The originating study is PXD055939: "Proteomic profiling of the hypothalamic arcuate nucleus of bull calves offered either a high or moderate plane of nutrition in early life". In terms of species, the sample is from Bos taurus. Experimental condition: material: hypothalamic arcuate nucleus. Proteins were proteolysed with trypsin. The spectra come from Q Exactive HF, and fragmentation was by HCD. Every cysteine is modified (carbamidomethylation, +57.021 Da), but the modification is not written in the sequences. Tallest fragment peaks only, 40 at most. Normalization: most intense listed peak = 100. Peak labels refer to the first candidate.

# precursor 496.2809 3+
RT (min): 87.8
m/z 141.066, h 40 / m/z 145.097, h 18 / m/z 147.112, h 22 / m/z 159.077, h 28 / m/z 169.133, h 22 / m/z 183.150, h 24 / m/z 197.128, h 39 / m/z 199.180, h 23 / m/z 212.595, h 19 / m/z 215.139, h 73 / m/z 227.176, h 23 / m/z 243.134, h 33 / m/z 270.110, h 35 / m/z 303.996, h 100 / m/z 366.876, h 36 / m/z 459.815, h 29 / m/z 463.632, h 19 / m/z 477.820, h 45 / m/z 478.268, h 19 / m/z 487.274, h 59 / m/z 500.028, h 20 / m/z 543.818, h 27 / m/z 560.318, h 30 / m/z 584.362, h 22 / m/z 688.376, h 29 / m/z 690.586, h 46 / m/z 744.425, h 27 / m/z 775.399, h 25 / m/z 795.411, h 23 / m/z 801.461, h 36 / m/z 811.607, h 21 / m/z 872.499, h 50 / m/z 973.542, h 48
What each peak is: 147.11 (y1) | 560.32 (y4) | 688.38 (y5) | 801.46 (y6) | 872.50 (y7) | 973.54 (y8) | 487.27 (y8++) | 543.82 (y9++) | 159.08 (b2) | 478.27 (y8-H2O++) | 141.07 (b2-H2O) | 270.11 (b3-H2O)
Proposed peptide: GTEILTALQHIYK - very high, 99%
Neutral mass: 1485.821 Da
Stretches of unproven order: G1-T2, E3-I4, H10-Y12